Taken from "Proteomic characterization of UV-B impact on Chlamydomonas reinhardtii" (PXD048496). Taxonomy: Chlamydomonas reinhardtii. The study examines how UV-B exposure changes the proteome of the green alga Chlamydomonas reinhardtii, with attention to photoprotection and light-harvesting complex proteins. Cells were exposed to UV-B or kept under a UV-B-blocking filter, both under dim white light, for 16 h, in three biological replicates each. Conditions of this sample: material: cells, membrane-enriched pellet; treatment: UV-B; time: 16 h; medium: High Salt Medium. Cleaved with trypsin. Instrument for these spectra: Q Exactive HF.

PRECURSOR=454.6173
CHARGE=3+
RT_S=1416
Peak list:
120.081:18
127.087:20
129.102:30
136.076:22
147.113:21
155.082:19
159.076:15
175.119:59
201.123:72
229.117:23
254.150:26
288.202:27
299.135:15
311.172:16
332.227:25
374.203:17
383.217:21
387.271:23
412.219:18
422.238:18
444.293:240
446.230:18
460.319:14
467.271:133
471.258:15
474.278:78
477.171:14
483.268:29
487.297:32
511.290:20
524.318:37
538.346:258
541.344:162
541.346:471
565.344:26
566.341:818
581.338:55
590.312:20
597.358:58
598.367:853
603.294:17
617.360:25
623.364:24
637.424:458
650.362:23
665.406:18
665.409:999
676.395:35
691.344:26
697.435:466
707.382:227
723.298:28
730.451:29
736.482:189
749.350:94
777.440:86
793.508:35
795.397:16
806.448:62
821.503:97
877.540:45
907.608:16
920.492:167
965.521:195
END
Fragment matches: int. GP-CO (127.087); int. GP (155.082); y(1) (175.119); int. VGP (254.150); y(2) (288.202); int. VGPG (311.172); y(3) (387.271); y(4) (444.293); b(5) (467.271); y(5)-NH3 (524.318); a(6) (538.346); y(5) (541.346); b(6) (566.341); y(6)-NH3 (581.338); y(6) (598.367); b(7) (665.409); y(7) (697.435); a(9) (793.508); b(9) (821.503)
What it could be:
  AARPAVVVGPGVLR, 99%
Mods: none
Chemical formula: C61H108N20O15
Theoretical neutral mass: 1360.8303 Da
Precursor error: -0.2 ppm
Share of listed intensity explained: 64%
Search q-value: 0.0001
Precursor neutral mass: 1360.830 Da
Order not shown by the fragments: A1-A5